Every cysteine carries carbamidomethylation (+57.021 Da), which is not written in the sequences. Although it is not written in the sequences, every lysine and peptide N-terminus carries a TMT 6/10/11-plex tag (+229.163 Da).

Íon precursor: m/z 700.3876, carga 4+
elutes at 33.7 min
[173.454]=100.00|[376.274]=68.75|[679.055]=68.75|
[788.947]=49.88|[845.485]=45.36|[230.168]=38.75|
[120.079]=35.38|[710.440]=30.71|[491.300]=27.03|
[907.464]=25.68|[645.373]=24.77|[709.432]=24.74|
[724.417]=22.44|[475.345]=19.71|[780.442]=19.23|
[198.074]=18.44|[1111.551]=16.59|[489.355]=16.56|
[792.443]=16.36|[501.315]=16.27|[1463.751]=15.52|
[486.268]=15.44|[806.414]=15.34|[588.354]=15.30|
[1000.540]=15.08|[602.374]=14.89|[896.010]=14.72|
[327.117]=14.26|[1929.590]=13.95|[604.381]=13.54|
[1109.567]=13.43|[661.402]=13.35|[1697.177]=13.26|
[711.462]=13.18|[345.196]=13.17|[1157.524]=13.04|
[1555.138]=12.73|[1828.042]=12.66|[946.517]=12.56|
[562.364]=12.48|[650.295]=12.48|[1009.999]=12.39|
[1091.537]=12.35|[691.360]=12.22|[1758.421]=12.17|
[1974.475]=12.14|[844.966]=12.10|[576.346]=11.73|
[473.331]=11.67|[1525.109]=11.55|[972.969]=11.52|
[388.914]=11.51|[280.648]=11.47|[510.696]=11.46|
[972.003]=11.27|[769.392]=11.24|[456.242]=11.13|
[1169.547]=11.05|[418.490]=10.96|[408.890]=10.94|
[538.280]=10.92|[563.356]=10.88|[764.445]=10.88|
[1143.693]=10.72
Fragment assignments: 376.274 -> y1 +K, 491.300 -> y2 +D, 604.381 -> y3 +L, 724.417 -> y8 2+, 788.947 -> y9 2+ +E, 845.485 -> y10 2+ +I, 896.010 -> y11 2+ +T, 946.517 -> y12 2+ +T, 501.315 -> b3 +SAL, 588.354 -> b4 +S, 645.373 -> b5 +G, 792.443 -> b6 +F, 907.464 -> b7 +D, 1109.567 -> b9 +TT, 780.442 -> y9-NH3 2+, 1091.537 -> b9-H2O, 473.331 -> a3, 764.445 -> a6, 120.079 -> imm(F), 230.168 -> tag ion
Ranking:
- SALSGFDTTIEEDEKLLDK 0.99
Modified residues: only the fixed ones; Precursor error: +0.3 ppm; Bond coverage: 12 of 18; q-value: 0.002; Precursor neutral mass: 2797.521 Da; Order not shown by the fragments: S1-L3, E12-L16

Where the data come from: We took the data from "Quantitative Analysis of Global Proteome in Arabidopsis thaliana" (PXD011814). Organism(s): Arabidopsis thaliana. Enzymatic digestion was performed using trypsin. Peptides were fragmented with HCD and the spectra were recorded on Q Exactive.